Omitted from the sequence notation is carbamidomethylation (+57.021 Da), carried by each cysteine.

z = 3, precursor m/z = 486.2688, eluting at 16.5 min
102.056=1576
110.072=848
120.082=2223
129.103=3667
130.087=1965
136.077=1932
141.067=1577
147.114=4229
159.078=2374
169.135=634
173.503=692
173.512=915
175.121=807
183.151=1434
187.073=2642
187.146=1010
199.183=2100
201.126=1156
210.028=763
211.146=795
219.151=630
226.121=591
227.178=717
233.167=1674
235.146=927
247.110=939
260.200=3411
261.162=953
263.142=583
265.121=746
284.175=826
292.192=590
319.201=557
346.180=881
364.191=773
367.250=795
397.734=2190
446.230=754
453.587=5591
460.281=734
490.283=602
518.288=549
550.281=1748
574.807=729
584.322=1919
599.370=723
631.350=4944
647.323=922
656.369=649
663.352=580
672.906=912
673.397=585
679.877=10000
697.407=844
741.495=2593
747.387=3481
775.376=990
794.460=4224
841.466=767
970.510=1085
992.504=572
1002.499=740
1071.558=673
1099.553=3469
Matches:
#1 GEVYTIPLGGSVHK (probable, 90%)
Elemental formula: C66H105N17O20
Share of listed intensity explained: 30%
Taxon: Saccharomyces cerevisiae
Residues whose order the peaks leave open: G1-E2, V3-I6, G9-V12
Fragment matches: 147.114: y1, 284.175: y2, 584.322: y6, 697.407: y7, 794.460: y8, 397.734: y8^2, 187.073: b2, 129.103: y1-H2O, 130.087: y1-NH3, 159.078: a2, 346.180: VYT-H2O internal, 364.191: VYT internal, 102.056: immonium E, 110.072: immonium H, 136.077: immonium Y

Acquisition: The sample under study is from Saccharomyces cerevisiae. Sample conditions: method: nano C18 LC, Orbitrap Fusion DDA, label-free. The protease used was trypsin. Fragmentation: HCD.